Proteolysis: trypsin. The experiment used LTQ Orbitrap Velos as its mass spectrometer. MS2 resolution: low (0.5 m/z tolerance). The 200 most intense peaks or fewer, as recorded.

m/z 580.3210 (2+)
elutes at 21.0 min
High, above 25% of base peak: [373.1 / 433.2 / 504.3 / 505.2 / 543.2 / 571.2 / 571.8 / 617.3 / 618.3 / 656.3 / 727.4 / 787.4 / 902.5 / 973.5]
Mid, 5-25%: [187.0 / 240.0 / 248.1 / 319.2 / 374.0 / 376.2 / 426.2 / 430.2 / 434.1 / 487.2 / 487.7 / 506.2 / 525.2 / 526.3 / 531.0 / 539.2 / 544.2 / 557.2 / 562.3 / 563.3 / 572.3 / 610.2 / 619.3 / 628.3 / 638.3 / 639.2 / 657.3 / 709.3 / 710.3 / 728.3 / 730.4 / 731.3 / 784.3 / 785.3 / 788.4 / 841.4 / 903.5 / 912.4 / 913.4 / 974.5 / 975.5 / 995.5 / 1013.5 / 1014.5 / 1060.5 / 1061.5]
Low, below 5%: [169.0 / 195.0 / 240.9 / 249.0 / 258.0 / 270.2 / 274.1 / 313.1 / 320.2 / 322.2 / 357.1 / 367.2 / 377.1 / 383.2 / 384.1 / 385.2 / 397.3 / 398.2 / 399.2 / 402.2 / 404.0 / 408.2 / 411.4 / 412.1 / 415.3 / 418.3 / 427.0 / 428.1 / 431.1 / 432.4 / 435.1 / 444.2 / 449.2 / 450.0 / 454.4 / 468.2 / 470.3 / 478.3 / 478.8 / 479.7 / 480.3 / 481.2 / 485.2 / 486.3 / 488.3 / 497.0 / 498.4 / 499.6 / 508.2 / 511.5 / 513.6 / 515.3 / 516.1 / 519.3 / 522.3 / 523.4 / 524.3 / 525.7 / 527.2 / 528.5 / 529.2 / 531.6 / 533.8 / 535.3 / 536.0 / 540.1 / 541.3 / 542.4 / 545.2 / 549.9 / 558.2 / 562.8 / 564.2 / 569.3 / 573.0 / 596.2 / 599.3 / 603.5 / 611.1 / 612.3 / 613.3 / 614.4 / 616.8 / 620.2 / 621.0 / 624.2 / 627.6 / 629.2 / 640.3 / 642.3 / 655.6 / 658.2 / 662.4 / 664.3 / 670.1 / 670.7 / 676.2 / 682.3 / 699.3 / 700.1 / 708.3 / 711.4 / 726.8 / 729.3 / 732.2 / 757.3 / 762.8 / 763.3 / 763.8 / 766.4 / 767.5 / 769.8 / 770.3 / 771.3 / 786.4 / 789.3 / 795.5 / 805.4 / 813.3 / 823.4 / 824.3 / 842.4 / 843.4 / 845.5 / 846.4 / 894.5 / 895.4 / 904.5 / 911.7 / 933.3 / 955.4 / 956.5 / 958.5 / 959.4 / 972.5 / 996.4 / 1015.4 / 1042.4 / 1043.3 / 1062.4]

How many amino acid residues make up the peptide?
Residue count: 13.

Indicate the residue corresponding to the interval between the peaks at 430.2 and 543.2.
The interval measures 113.0 and matches leucine or isoleucine (L/I), residue mass 113.1.

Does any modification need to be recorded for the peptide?
No.

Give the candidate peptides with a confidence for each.
VSADGLLAGGATK (confidence 0.99)

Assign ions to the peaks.
187.0 b2; 240.0 b3-H2O; 248.1 y2; 319.2 y3; 373.1 b4; 374.0 b4 iso1; 376.2 y4; 377.1 y4 iso1; 402.2 a5; 412.1 b5-H2O; 430.2 b5; 431.1 b5 iso1; 433.2 y5; 434.1 y5 iso1; 487.7 y11^2; 504.3 y6; 505.2 y6 iso1; 515.3 a6; 525.2 b6-H2O; 543.2 b6; 544.2 b6 iso1; 571.2 precursor-H2O^2; 617.3 y7; 618.3 y7 iso1; 628.3 a7; 638.3 b7-H2O; 639.2 b7-H2O iso1; 656.3 b7; 657.3 b7 iso1; 699.3 a8; 709.3 b8-H2O; 710.3 b8-H2O iso1; 727.4 b8; 728.3 b8 iso1; 730.4 y8; 766.4 b9-H2O; 767.5 b9-H2O iso1; 784.3 b9; 785.3 b9 iso1; 787.4 y9; 788.4 y9 iso1; 823.4 b10-H2O; 824.3 b10-H2O iso1; 841.4 b10; 842.4 b10 iso1; 894.5 b11-H2O; 902.5 y10; 903.5 y10 iso1; 912.4 b11; 913.4 b11 iso1; 973.5 y11; 974.5 y11 iso1; 995.5 b12-H2O; 996.4 b12-H2O iso1; 1013.5 b12; 1014.5 b12 iso1; 1060.5 y12; 1061.5 y12 iso1

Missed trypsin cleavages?
None were missed.

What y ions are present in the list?
y2, y3, y4, y5, y6, y7, y8, y9, y10, y11 and y12.

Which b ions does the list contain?
b2, b4, b5, b6, b7, b8, b9, b10, b11 and b12.

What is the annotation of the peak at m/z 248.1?
That peak, m/z 248.1, is y2: the last 2 residues (TK), charge 1+.